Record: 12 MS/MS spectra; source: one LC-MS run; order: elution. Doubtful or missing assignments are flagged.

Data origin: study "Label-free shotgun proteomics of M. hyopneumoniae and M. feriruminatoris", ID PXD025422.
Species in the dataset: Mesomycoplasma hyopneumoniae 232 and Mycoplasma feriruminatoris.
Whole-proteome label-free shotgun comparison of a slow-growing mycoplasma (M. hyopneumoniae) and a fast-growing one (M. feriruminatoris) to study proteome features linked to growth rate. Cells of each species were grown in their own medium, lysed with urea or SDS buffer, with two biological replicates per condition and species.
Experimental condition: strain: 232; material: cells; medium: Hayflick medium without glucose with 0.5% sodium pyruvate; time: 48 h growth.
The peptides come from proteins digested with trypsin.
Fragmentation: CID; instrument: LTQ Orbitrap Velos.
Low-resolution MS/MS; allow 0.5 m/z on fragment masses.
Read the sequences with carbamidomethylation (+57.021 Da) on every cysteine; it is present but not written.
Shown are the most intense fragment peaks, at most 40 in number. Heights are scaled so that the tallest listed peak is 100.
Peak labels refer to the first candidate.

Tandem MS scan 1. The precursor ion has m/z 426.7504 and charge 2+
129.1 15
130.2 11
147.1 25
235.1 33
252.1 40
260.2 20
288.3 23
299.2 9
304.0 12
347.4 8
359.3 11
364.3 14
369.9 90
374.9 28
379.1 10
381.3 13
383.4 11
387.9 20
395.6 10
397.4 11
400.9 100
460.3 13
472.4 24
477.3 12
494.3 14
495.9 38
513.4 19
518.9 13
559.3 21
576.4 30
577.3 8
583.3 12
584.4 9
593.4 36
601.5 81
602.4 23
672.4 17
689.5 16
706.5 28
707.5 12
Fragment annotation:
m/z 147.1: y1
m/z 260.2: y2
m/z 359.3: y3
m/z 472.4: y4
m/z 601.5: y5
m/z 369.9: y6^2
m/z 252.1: b2
m/z 381.3: b3
m/z 494.3: b4
m/z 593.4: b5
m/z 706.5: b6
m/z 235.1: b2-NH3
m/z 477.3: b4-NH3
m/z 576.4: b5-NH3
m/z 689.5: b6-NH3
m/z 577.3: b5-NH3 isotope
m/z 602.4: y5 isotope
m/z 707.5: b6 isotope
Candidate sequences:
  NHEIVLK - 0.99
Monoisotopic mass: 851.4865 Da

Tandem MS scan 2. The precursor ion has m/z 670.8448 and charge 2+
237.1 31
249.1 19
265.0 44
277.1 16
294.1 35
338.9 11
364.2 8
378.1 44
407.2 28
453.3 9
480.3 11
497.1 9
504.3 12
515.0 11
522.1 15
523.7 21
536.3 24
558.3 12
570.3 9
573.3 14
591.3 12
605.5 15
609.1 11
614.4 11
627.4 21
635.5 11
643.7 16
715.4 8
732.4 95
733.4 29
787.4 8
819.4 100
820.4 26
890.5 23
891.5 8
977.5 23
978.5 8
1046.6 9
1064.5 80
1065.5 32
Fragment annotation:
m/z 536.3: y4
m/z 635.5: y5
m/z 732.4: y6
m/z 819.4: y7
m/z 890.5: y8
m/z 977.5: y9
m/z 1064.5: y10
m/z 614.4: y11^2
m/z 277.1: b2
m/z 364.2: b3
m/z 522.1: b5
m/z 715.4: y6-NH3
m/z 480.3: y9-H2O^2
m/z 605.5: y11-H2O^2
m/z 504.3: b5-H2O
m/z 591.3: b6-H2O
m/z 787.4: b8-H2O
m/z 249.1: a2
m/z 733.4: y6 isotope
m/z 820.4: y7 isotope
m/z 891.5: y8 isotope
m/z 978.5: y9 isotope
m/z 1065.5: y10 isotope
Candidate sequences:
  IYSSASPVFQNK - 0.99
Monoisotopic mass: 1339.6772 Da | Termini: one end was not made by the enzyme

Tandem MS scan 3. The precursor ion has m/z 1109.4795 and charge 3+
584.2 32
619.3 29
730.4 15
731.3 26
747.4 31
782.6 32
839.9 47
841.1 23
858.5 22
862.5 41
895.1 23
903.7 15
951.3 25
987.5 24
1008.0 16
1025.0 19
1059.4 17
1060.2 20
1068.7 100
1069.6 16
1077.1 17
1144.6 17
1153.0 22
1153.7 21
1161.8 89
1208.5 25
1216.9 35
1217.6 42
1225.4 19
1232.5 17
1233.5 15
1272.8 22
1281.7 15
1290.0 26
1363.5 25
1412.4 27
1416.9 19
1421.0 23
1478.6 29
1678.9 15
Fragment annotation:
m/z 619.3: y5
m/z 747.4: y6
m/z 862.5: y7
m/z 1232.5: y10
m/z 1678.9: y14
m/z 839.9: y14^2
m/z 1025.0: y17^2
m/z 1068.7: y18^2
m/z 1161.8: y20^2
m/z 1290.0: y22^2
m/z 1363.5: y23^2
m/z 1478.6: y25^2
m/z 895.1: y15-H2O^2
m/z 1216.9: y21-H2O^2
m/z 1412.4: y24-H2O^2
m/z 584.2: b5-NH3
m/z 731.3: b6-NH3
m/z 987.5: b8-H2O
m/z 730.4: y6-NH3 or b6-H2O
m/z 1233.5: y10 isotope
Candidate sequences:
  QNQDDFQ(+0.98)QVSSNQQNFGQNQQN(+0.98)QSGYHR - 0.20
  QNQDDFQ(+0.98)QVSSNQQNFGQN(+0.98)QQNQSGYHR - 0.05
  QNQDDFQQ(+0.98)VSSNQQNFGQNQQN(+0.98)QSGYHR - 0.05
  QNQDDFQQVSSN(+0.98)QQNFGQNQQN(+0.98)QSGYHR - 0.05
Same sequence; the site is what is uncertain.

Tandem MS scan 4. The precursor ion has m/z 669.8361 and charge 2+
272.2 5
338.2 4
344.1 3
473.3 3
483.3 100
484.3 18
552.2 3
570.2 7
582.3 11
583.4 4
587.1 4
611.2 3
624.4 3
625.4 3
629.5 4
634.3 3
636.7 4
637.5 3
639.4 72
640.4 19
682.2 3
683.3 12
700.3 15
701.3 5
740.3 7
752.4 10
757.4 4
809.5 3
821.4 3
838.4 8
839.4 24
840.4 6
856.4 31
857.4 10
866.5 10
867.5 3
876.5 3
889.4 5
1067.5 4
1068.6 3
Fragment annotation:
m/z 272.2: y2
m/z 483.3: y4
m/z 582.3: y5
m/z 639.4: y6
m/z 752.4: y7
m/z 866.5: y8
m/z 344.1: b3
m/z 473.3: b4
m/z 700.3: b6
m/z 757.4: b7
m/z 856.4: b8
m/z 1067.5: b10
m/z 570.2: b5-NH3
m/z 682.2: b6-H2O
m/z 683.3: b6-NH3
m/z 740.3: b7-NH3
m/z 838.4: b8-H2O
m/z 839.4: b8-NH3
m/z 484.3: y4 isotope
m/z 583.4: y5 isotope
m/z 640.4: y6 isotope
m/z 701.3: b6 isotope
m/z 840.4: b8-NH3 isotope
m/z 857.4: b8 isotope
m/z 867.5: y8 isotope
Candidate sequences:
  N(+0.98)LDENIGVPNPR - 0.95
Monoisotopic mass: 1337.6575 Da

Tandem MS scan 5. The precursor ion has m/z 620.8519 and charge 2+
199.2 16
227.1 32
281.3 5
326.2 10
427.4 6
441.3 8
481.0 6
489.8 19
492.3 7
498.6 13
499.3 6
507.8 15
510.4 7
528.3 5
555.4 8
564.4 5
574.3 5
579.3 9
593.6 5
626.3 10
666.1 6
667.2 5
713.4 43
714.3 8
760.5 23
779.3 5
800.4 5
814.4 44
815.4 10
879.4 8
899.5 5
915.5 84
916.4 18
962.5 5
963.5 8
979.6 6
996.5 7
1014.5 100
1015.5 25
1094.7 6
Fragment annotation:
m/z 441.3: y3
m/z 626.3: y5
m/z 713.4: y6
m/z 814.4: y7
m/z 915.5: y8
m/z 1014.5: y9
m/z 507.8: y9^2
m/z 564.4: y10^2
m/z 227.1: b2
m/z 326.2: b3
m/z 427.4: b4
m/z 528.3: b5
m/z 800.4: b8
m/z 1094.7: b10
m/z 996.5: y9-H2O
m/z 555.4: y10-H2O^2
m/z 510.4: b5-H2O
m/z 199.2: a2
m/z 714.3: y6 isotope
m/z 815.4: y7 isotope
m/z 916.4: y8 isotope
m/z 1015.5: y9 isotope
Candidate sequences:
  ILVTTSGQFFK - 0.99
Monoisotopic mass: 1239.6863 Da | Termini: one end was not made by the enzyme

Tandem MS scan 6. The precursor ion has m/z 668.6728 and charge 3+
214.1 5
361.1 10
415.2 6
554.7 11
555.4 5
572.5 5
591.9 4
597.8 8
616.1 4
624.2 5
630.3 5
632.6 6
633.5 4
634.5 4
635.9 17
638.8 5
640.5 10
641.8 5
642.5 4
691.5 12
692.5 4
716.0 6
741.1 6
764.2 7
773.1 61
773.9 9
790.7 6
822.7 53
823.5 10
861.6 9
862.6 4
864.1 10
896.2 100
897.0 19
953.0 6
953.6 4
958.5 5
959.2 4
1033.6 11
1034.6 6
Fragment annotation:
m/z 691.5: y6
m/z 861.6: y8
m/z 1033.6: y10
m/z 642.5: y12^2
m/z 716.0: y13^2
m/z 773.1: y14^2
m/z 822.7: y15^2
m/z 896.2: y16^2
m/z 953.0: y17^2
m/z 635.9: y17^3
m/z 214.1: b2
m/z 361.1: b3
m/z 572.5: b10^2
m/z 864.1: b16-H2O^2
m/z 692.5: y6 isotope
m/z 862.6: y8 isotope
m/z 1034.6: y10 isotope
Candidate sequences:
  VNFVNM(+15.99)HIGN(+0.98)GISLCAIK - 0.90
Monoisotopic mass: 2002.9969 Da

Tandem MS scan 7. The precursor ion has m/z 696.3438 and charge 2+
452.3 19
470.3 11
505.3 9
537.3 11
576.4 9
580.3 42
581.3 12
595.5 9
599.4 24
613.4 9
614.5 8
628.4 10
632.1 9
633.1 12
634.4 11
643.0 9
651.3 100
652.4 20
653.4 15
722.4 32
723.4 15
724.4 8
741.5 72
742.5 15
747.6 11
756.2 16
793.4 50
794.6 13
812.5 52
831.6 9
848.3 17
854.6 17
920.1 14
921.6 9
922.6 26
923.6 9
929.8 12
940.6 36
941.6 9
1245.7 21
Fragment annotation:
m/z 580.3: y5
m/z 651.3: y6
m/z 722.4: y7
m/z 793.4: y8
m/z 470.3: b4
m/z 599.4: b5
m/z 741.5: b7
m/z 812.5: b8
m/z 940.6: b9
m/z 1245.7: b12
m/z 452.3: y4 or b4-H2O
m/z 922.6: y9 or b9-H2O
m/z 742.5: b7 isotope
m/z 794.6: y8 isotope
m/z 941.6: b9 isotope
Candidate sequences:
  LDQIEAAAQSFAQ - 0.99
Monoisotopic mass: 1390.6729 Da | Termini: one end was not made by the enzyme

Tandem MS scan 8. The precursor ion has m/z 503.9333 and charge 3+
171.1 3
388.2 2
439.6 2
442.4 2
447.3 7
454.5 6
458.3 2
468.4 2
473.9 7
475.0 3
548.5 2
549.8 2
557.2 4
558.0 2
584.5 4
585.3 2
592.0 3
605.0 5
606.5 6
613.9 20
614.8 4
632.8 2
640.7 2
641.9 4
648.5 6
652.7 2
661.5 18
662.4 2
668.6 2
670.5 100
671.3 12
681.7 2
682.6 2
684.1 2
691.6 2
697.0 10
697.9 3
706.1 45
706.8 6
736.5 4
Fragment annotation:
m/z 557.2: y11^2
m/z 613.9: y12^2
m/z 670.5: y13^2
m/z 706.1: y14^2
m/z 171.1: b2
m/z 682.6: b14^2
m/z 661.5: y13-H2O^2
m/z 697.0: y14-H2O^2
Candidate sequences:
  VAIIDDVLATGGTVK with a calcium ion in place of two protons (+37.947 Da); the site is not settled - 0.40

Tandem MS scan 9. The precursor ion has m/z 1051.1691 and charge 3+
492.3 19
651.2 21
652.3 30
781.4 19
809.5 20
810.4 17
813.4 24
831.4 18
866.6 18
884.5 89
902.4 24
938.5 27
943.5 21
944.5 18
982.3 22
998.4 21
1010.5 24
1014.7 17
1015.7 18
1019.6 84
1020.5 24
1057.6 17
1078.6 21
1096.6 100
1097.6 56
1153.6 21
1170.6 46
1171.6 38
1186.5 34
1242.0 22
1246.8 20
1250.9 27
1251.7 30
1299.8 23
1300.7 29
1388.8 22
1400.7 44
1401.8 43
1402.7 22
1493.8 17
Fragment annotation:
m/z 651.2: y5
m/z 943.5: y7
m/z 1057.6: y8
m/z 1170.6: y9
m/z 1400.7: y11
m/z 809.5: b7
m/z 938.5: b8
m/z 1096.6: b10
m/z 1493.8: b14
m/z 1186.5: b22^2
m/z 1250.9: b23^2
m/z 1388.8: b25^2
m/z 1153.6: y9-NH3
m/z 1078.6: b10-H2O
m/z 1097.6: b10 isotope
m/z 1401.8: y11 isotope
Candidate sequences:
  KYEFAGLESAPGQDSGLTELNYEYLNNK isolated at M+1 - 0.90
Monoisotopic mass: 3149.4829 Da

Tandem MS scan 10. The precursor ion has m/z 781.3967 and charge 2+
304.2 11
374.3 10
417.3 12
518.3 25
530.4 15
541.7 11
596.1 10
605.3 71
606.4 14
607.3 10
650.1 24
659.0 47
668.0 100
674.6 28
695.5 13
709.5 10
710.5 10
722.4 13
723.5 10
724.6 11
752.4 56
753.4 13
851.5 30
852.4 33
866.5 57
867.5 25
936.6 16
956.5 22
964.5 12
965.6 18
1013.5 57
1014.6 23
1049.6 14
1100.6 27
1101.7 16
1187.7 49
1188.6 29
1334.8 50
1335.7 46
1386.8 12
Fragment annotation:
m/z 304.2: y2
m/z 417.3: y3
m/z 518.3: y4
m/z 605.3: y5
m/z 752.4: y6
m/z 866.5: y7
m/z 1013.5: y8
m/z 1100.6: y9
m/z 1187.7: y10
m/z 1334.8: y11
m/z 668.0: y11^2
m/z 724.6: y12^2
m/z 374.3: b3
m/z 695.5: b6
m/z 956.5: b8
m/z 1386.8: b12
m/z 659.0: y11-H2O^2
m/z 530.4: b5-H2O
m/z 606.4: y5 isotope
m/z 753.4: y6 isotope
m/z 867.5: y7 isotope
m/z 1014.6: y8 isotope
m/z 1101.7: y9 isotope
m/z 1188.6: y10 isotope
m/z 1335.7: y11 isotope
Candidate sequences:
  IIFSSFNFSTLER isolated at M+1 - 0.85
  IIFSSFN(+0.98)FSTLER - 0.05
Either deamidation, or the instrument picked a heavier isotope.
Monoisotopic mass: 1559.7984 Da

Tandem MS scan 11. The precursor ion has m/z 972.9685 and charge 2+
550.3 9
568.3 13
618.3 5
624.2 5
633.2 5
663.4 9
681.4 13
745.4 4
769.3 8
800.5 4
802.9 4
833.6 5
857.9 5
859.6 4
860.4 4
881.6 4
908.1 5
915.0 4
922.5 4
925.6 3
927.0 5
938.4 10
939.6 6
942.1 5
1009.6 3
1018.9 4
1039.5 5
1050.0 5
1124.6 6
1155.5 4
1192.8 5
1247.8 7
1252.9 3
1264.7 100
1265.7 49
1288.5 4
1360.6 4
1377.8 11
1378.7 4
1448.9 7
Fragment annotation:
m/z 938.4: y9
m/z 1039.5: y10
m/z 1264.7: y12
m/z 1377.8: y13
m/z 1448.9: y14
m/z 568.3: b5
m/z 681.4: b6
m/z 1378.7: b13
m/z 550.3: b5-H2O or y5-NH3
m/z 663.4: b6-H2O or y6-NH3
Candidate sequences:
  N(+0.98)SFFALPQTGNSIFSGEK - 0.95
Monoisotopic mass: 1943.9265 Da

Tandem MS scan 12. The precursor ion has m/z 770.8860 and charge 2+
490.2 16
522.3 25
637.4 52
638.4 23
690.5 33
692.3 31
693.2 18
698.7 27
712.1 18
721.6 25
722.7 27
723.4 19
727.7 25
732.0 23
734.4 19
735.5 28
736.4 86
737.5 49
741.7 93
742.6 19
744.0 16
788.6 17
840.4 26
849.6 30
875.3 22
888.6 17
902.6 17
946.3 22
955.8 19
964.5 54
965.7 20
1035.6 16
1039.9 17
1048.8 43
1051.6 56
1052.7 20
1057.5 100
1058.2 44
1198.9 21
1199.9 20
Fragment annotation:
m/z 522.3: y4
m/z 637.4: y5
m/z 736.4: y6
m/z 849.6: y7
m/z 964.5: y8
m/z 1051.6: y9
m/z 1198.9: y10
m/z 490.2: b4
m/z 692.3: b6
m/z 638.4: y5 isotope
m/z 693.2: b6 isotope
m/z 737.5: y6 isotope
m/z 965.7: y8 isotope
m/z 1052.7: y9 isotope
Candidate sequences:
  LN(+0.98)NFSDIVDFLSR - 0.65
  LNN(+0.98)FSDIVDFLSR - 0.30
Same sequence; the site is what is uncertain.